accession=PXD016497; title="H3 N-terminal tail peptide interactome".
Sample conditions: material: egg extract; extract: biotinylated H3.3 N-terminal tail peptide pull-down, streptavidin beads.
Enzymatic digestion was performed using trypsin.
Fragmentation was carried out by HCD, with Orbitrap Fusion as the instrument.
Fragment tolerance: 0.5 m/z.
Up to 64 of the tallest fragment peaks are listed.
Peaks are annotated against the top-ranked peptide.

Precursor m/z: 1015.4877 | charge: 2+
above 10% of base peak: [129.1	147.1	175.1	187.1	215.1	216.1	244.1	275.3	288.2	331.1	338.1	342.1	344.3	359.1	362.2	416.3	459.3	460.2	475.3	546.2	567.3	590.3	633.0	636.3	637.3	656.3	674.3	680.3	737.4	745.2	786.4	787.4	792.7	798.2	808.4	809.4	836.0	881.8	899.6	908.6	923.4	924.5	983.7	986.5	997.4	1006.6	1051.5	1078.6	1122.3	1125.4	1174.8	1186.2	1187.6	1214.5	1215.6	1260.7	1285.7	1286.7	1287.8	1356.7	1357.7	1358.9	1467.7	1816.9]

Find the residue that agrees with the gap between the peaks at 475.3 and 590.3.
gap=115.0; residue=aspartate (D); residue mass=115.0

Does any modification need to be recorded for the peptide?
Negative.

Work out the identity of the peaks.
y1+ +K at 147.1; y2+ +K at 275.3; y3+ +S at 362.2; y4+ +I at 475.3; y5+ +D at 590.3; y6+ +F at 737.4; y7+ +A at 808.4; y8+ +D at 923.4; y9+ +Q at 1051.5; y10+ +Y at 1214.5; y11+ +A at 1285.7; y12+ +A at 1356.7; y14++ +SQ at 786.4; y16++ +ED at 908.6; b2+ +TI at 215.1; b4+ +ED at 459.3; b5+ +S at 546.2; b6+ +Q at 674.3; b7+ +A at 745.2; y1-H2O+ at 129.1; y13-NH3+ at 1467.7; y16-H2O++ at 899.6; b6-H2O+ at 656.3; b8-H2O+ at 798.2; a2+ at 187.1; b3+ or y3-H2O+ at 344.3; precursor-H2O++ at 1006.6; y7+ isotope at 809.4; y10+ isotope at 1215.6; y11+ isotope at 1286.7; y12+ isotope at 1357.7

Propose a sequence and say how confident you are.
TIEDSQAAYQDAFDISKK - 0.99